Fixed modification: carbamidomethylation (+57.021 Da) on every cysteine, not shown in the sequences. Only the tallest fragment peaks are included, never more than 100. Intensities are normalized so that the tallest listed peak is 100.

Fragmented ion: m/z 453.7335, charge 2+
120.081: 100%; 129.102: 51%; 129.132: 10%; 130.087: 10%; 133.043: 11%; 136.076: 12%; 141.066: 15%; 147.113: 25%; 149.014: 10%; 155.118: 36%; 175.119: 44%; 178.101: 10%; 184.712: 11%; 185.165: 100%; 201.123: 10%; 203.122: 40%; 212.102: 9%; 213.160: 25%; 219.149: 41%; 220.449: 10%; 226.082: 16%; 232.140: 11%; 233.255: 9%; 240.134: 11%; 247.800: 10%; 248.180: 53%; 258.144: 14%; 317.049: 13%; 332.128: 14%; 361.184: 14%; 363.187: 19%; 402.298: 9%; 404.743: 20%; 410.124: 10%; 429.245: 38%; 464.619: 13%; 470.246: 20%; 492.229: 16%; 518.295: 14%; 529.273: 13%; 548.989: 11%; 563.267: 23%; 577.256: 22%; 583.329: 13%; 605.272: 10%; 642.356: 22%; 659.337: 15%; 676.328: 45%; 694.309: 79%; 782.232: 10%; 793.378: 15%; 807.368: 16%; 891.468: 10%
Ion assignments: 147.113 is y1 +K, 363.187 is y3 +SE, 492.229 is y4 +E, 563.267 is y5 +A, 694.309 is y6 +M, 793.378 is y7 +V, 213.160 is b2 +LV, 129.102 is y1-H2O, 130.087 is y1-NH3, 258.144 is y2-H2O, 185.165 is a2, 332.128 is internal MAE
Assignment: LVMAESEK (prob. 0.99)
Calculated monoisotopic mass: 905.4528 Da; Precursor error: -0.4 ppm; Intensity explained: 32%; Bonds covered: 6 of 7; From protein: Nuclear mitotic apparatus protein 1 (NUMA1, Q14980); Protein's organism: Homo sapiens; Observed mass: 905.452 Da; Residues the ladder does not order: S6-E7

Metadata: Organism of origin: Homo sapiens. Sample conditions: strain: LNCaP; material: nuclear lysate. The enzyme used for digestion was trypsin. MS/MS on Orbitrap Exploris 480, fragmentation by HCD.